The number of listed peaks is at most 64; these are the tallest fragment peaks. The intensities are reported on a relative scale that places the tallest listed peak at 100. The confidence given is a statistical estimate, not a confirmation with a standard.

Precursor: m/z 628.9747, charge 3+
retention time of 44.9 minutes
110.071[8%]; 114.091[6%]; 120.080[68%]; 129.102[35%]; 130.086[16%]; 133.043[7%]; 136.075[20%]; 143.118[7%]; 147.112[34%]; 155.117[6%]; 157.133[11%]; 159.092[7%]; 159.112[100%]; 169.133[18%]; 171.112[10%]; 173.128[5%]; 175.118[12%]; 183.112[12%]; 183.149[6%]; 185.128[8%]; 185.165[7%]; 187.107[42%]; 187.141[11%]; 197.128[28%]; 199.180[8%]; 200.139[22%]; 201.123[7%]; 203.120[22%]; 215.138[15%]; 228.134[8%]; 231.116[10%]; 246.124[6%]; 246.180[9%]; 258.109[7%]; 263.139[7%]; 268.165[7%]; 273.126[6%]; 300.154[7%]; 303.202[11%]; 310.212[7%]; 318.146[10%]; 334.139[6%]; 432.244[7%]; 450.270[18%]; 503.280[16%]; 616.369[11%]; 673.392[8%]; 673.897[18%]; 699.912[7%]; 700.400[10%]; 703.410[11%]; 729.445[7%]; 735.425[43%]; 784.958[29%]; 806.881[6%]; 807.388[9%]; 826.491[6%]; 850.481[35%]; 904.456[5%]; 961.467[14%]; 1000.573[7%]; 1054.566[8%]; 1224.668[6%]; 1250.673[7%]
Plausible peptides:
1. ITAFDASAFGC(cam)QIAGEVK - 90%
Calculated monoisotopic mass: 1883.9087 Da | Matched intensity: 31% | Bond coverage: 8 of 17 | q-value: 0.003 | Precursor neutral mass: 1883.902 Da | Residues the ladder does not order: I1-T2, A3-F9, C11-Q12, G15-E16
Ions assigned: 120.080 (imm F); 129.102 (y(1)-H2O); 147.112 (y(1)); 197.128 (b(2)-H2O); 503.280 (y(5)); 130.086 (y(1)-NH3); 215.138 (b(2)); 961.467 (y(9)); 616.369 (y(6)); 187.141 (a(2)); 246.180 (y(2)); 268.165 (b(3)-H2O); 133.043 (imm C(cam)); 432.244 (y(4)); 258.109 (internal AGE); 334.139 (internal AFD); 904.456 (y(8))
Another precursor seems to contribute: SVMVALREPSLGPVFGVK/3 at m/z 629.36, with 187.107 (b(2)); 303.202 (y(3)); 318.146 (b(3)); 450.270 (y(4)); 703.410 (y(7)); 1000.573 (y(10))

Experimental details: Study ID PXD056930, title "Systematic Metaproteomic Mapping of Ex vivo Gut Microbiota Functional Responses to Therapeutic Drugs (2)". Sample conditions: organism: human gut metagenome; material: feces (ex vivo cultured gut microbiota). Proteolytic enzyme: trypsin. Instrument: Orbitrap Exploris 480; fragmentation: HCD.